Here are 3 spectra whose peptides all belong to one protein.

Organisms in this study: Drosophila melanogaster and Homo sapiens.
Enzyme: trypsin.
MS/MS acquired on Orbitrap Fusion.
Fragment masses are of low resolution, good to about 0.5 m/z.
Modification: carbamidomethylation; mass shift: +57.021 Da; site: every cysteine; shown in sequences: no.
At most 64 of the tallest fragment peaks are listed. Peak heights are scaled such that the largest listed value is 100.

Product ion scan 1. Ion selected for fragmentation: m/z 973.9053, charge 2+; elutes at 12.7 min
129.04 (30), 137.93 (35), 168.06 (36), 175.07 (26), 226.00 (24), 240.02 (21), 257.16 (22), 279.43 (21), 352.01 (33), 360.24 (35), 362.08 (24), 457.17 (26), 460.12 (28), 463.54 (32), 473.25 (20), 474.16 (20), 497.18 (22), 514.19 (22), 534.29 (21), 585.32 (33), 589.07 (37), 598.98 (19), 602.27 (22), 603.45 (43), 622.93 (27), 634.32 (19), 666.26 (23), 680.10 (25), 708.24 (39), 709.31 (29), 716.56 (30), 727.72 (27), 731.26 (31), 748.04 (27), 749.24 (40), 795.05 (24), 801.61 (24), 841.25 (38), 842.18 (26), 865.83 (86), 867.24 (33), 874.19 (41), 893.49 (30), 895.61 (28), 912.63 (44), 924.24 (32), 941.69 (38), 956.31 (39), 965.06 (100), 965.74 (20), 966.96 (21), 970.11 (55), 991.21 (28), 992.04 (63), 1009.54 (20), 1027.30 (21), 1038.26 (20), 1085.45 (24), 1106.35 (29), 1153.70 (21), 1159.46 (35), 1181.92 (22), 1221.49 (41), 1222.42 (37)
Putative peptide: SEKDEHDDEMEELGQR (99%)
Annotation:
175.07	y1
360.24	y3
460.12	b4
473.25	y4
589.07	b5
602.27	y5
708.24	b6-H2O
731.26	y6
841.25	b7
842.18	b7 M+1
865.83	y14 2+
956.31	b8
965.06	p-H2O 2+
1085.45	b9
1106.35	y9
1221.49	y10
1222.42	y10 M+1

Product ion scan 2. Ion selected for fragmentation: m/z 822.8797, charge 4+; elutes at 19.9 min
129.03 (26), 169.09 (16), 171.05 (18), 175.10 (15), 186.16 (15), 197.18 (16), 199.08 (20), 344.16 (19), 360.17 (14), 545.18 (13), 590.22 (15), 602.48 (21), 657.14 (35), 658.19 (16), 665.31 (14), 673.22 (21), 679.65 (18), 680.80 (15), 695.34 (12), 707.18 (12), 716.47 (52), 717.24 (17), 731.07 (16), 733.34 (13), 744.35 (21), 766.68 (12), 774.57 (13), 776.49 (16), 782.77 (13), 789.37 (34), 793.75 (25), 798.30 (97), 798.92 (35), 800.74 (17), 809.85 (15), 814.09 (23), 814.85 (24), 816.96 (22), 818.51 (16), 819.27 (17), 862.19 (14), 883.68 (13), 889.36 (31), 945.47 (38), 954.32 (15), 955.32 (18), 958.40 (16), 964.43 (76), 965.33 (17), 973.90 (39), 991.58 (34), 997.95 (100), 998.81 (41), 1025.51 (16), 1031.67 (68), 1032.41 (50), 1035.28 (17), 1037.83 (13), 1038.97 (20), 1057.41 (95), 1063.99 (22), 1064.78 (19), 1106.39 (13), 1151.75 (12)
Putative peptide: VPTTGGETMLNLKSEKDEHDDEMEELGQR (99%)
Annotation:
169.09	a2
175.10	y1
197.18	b2
360.17	y3
602.48	y5
744.35	y12 2+
818.51	p-H2O 4+
945.47	y24 3+
964.43	y25 3+
973.90	y16 2+
991.58	y8
997.95	y26 3+
1031.67	y27 3+
1037.83	y17 2+
1038.97	b28 3+
1063.99	y28 3+
1106.39	y9
1151.75	y19 2+

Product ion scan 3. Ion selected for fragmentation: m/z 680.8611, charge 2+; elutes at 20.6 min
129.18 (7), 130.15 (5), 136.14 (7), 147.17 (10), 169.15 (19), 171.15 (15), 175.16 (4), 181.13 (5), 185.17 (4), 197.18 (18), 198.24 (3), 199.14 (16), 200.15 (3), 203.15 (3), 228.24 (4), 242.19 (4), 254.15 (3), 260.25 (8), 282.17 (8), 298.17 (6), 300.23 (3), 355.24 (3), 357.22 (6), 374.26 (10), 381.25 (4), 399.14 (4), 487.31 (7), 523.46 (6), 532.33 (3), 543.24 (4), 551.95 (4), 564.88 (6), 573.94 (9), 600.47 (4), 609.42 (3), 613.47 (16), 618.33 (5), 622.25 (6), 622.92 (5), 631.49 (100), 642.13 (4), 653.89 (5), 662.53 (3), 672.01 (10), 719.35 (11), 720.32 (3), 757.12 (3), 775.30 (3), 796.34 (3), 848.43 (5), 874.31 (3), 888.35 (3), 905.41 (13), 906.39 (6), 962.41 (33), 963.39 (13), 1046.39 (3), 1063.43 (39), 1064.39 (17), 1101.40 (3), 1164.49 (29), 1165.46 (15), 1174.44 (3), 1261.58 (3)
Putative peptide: VPTTGGETMLNLK (99%)
Annotation:
129.18	y1-H2O
147.17	y1
169.15	a2
197.18	b2
242.19	y2-H2O
260.25	y2
298.17	b3
357.22	y3-NH3
374.26	y3
381.25	b4-H2O
399.14	b4
487.31	y4
532.33	y10 2+
573.94	y11-H2O 2+
600.47	y5-H2O
618.33	y5
631.49	y12 2+
642.13	b7
672.01	p-H2O 2+
719.35	y6
720.32	y6 M+1
848.43	y7
874.31	b9
888.35	y8-NH3
905.41	y8
906.39	y8 M+1
962.41	y9
963.39	y9 M+1
1063.43	y10
1064.39	y10 M+1
1101.40	b11
1164.49	y11
1165.46	y11 M+1
1261.58	y12

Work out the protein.
Regulatory protein zeste (prod, Q7JNE1, Drosophila melanogaster).

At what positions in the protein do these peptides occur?
VPTTGGETMLNLK (111-123), VPTTGGETMLNLKSEKDEHDDEMEELGQR (111-139), SEKDEHDDEMEELGQR (124-139).

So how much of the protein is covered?
Covered: 29 of 346 residues = 8%.